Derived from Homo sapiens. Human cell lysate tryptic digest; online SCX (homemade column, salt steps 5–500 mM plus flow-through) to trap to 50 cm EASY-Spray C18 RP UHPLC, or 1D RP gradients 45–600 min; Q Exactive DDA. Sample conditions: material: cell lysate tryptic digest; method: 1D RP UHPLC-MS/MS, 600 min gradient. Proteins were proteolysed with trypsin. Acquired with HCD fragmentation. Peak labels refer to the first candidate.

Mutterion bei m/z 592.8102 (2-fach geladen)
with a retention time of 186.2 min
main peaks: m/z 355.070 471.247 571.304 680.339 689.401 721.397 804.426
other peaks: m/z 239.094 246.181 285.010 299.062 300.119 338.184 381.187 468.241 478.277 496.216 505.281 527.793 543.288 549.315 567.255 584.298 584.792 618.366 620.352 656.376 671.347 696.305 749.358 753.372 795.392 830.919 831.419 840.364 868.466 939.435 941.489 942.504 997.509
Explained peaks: 246.181 y2, 505.281 y4, 618.366 y5, 689.401 y6, 804.426 y7, 941.489 y8, 471.247 y8 2+, 527.793 y9 2+, 381.187 b3, 496.216 b4, 567.255 b5, 680.339 b6, 840.364 b7, 939.435 b8, 584.298 precursor-NH3 2+
Hits:
1. (+43.01)-SLHDALC(+57.02)VVK, very high
Molecular formula: C50H85N15O16S
Monoisotopic mass: 1183.6019 Da
Mass error: +3.3 ppm
Cleavages seen: 8 of 9
Protein: T-complex protein 1 subunit alpha (TCP1, P17987)
Order not fixed by the main ion series: V9-K10